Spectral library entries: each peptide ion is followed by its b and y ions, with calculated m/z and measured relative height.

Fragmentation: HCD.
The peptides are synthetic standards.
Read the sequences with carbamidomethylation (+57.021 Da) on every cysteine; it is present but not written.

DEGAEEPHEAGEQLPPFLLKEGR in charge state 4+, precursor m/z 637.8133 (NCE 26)
175.119 3 y1
232.140 3 y2
245.077 43 b2
302.098 16 b3
352.878 1 y9(3+)
373.135 7 b4
480.287 3 y8(2+)
489.278 3 y4
502.178 2 b5
528.814 61 y9(2+)
585.356 5 y10(2+)
602.362 1 y5
607.660 4 y16(3+)
631.221 1 b6
640.011 26 y17(3+)
649.385 2 y11(2+)
683.025 6 y18(3+)
690.271 2 b13(2+)
726.039 25 y19(3+)
742.417 3 y13(2+)
749.718 9 y20(3+)
768.725 100 y21(3+)
777.936 4 y14(2+)
842.457 3 y15(2+)
959.567 9 y8
1056.620 12 y9

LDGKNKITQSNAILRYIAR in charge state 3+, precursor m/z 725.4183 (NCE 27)
175.119 17 y1
229.118 6 b2
246.156 1 y2
286.140 2 b3
359.240 1 y3
414.235 7 b4
488.309 2 y8(2+)
522.303 3 y4
528.278 16 b5
543.301 2 b10(2+)
545.330 2 y9(2+)
588.846 9 y10(2+)
600.323 1 b11(2+)
635.841 2 b12(2+)
652.875 13 y11(2+)
656.373 10 b6
703.399 94 y12(2+)
759.941 100 y13(2+)
769.457 9 b7
823.989 52 y14(2+)
826.976 1 b15(2+)
870.504 2 b8
881.010 99 y15(2+)
945.058 2 y16(2+)
965.049 3 b17(2+)
973.568 11 y17(2+)
998.563 1 b9
1000.568 6 b18(2+)
1031.082 5 y18(2+)

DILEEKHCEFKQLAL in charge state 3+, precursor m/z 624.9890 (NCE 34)
132.102 53 y1
203.139 32 y2
229.118 100 b2
316.223 4 y3
342.202 12 b3
444.282 3 y4
471.245 6 b4
572.377 6 y5
573.292 8 y9(2+)
637.340 15 y10(2+)
701.861 12 y11(2+)
715.343 8 b11(2+)
719.445 4 y6
766.382 21 y12(2+)
779.372 7 b12(2+)
822.924 35 y13(2+)
1008.518 7 y8
1145.577 8 y9

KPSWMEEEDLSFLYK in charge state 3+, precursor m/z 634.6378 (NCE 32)
147.113 21 y1
226.155 19 b2
310.176 56 y2
313.187 5 b3
380.178 4 b6(2+)
385.726 3 y6(2+)
423.260 27 y3
444.700 2 b7(2+)
499.266 16 b4
566.734 2 b9(2+)
570.329 31 y4
630.307 50 b5
657.361 100 y5
759.349 52 b6
770.445 33 y6
885.472 57 y7
888.392 42 b7
1014.514 25 y8
1017.435 8 b8
1132.462 33 b9
1143.557 11 y9
1245.546 2 b10
1272.599 2 y10
1332.578 2 b11
1479.646 2 b12

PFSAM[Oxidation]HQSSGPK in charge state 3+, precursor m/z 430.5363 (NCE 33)
147.113 27 y1
244.166 49 y2
245.128 37 b2
301.187 38 y3
332.160 13 b3
370.688 61 y7(2+)
388.219 30 y4
403.198 27 b4
444.206 36 y8(2+)
475.251 87 y5
479.724 38 y9(2+)
523.240 98 y10(2+)
596.774 76 y11(2+)
603.310 89 y6
740.369 100 y7
887.404 14 y8

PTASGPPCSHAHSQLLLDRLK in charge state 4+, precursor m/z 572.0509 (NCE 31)
147.113 21 y1
199.108 54 b2
270.145 17 b3
357.177 12 b4
379.250 17 y6(2+)
414.198 27 b5
416.298 19 y3
472.542 44 b14(3+)
510.237 40 b15(3+)
531.325 42 y4
543.338 15 y9(2+)
592.318 25 y15(3+)
624.668 100 y16(3+)
643.676 67 y17(3+)
672.686 77 y18(3+)
696.365 98 y19(3+)
708.310 40 b14(2+)
730.048 35 y20(3+)
757.493 48 y6
764.852 30 b15(2+)
839.446 23 y14(2+)
870.577 20 y7
887.973 49 y15(2+)
936.499 16 y16(2+)
1008.526 18 y18(2+)